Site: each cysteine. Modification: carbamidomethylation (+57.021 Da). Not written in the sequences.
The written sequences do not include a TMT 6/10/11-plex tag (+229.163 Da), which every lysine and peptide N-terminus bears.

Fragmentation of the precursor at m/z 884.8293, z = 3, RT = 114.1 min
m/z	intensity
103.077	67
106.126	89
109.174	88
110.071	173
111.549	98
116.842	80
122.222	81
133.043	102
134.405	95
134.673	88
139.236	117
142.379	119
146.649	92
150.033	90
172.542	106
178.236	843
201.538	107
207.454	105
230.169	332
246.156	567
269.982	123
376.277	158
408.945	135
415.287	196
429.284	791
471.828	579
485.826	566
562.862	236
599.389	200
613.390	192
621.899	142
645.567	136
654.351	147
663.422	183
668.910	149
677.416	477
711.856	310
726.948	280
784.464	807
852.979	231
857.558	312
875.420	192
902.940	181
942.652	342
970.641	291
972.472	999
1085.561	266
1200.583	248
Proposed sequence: KGVNLPGTQVDLPGLSEQDAR
Confidence: 99%
Mods: only the fixed ones
Theoretical neutral mass: 2651.4648 Da
Intensity explained: 56%
Bonds covered: 10 of 20
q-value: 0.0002
Measured neutral mass: 2651.466 Da
Order not fixed by the main ion series: K1-N4, P6-G7, G14-D19, A20-R21
Fragment ions: 246.156 y2, 875.420 y8, 972.472 y9, 1085.561 y10, 1200.583 y11, 857.558 b4, 429.284 b4++, 970.641 b5, 485.826 b5++, 562.862 b7++, 613.390 b8++, 677.416 b9++, 726.948 b10++, 784.464 b11++, 942.652 a5, 230.169 tag ion

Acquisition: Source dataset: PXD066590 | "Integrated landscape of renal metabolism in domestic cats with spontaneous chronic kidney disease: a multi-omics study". Species: Felis catus. Experimental condition: material: kidney medulla. enzyme=trypsin. The data come from Orbitrap Fusion Lumos.